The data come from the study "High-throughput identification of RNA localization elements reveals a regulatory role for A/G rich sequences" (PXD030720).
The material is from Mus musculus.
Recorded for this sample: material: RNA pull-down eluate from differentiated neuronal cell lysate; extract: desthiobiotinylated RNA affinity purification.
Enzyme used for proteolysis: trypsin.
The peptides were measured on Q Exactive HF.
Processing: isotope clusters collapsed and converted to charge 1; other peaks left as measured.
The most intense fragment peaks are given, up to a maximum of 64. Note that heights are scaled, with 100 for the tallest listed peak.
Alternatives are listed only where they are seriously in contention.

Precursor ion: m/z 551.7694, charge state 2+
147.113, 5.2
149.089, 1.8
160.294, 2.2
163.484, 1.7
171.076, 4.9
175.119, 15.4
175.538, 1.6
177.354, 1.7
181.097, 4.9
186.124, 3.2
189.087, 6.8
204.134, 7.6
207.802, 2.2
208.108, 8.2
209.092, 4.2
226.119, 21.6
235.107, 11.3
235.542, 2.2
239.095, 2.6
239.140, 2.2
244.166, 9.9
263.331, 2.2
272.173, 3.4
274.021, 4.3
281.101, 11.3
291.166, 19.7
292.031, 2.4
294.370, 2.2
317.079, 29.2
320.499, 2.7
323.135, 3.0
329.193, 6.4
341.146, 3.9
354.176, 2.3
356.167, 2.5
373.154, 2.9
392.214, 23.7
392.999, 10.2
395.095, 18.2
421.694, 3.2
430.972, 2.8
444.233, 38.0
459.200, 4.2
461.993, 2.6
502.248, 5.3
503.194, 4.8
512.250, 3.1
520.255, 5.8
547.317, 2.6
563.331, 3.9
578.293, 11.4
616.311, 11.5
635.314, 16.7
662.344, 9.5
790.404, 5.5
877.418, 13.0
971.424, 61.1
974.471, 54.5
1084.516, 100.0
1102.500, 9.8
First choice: QPNQGWTSGK
Certainty: confident, 99%
Formula: C47H71N15O16; Error: +3.6 ppm; Matched intensity: 30%; Cleavages seen: 8 of 9; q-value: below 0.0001; Organism: Mus musculus; Residues whose order the peaks leave open: N3-Q4
What each peak is:
ion	m/z
y1	147.11
y2-18	186.12
y2	204.13
b2-18	208.11
b2-17	209.09
b2	226.12
y3	291.17
b3-17	323.14
y4	392.21
y5	578.29
y6	635.31
y8	877.42
y9	974.47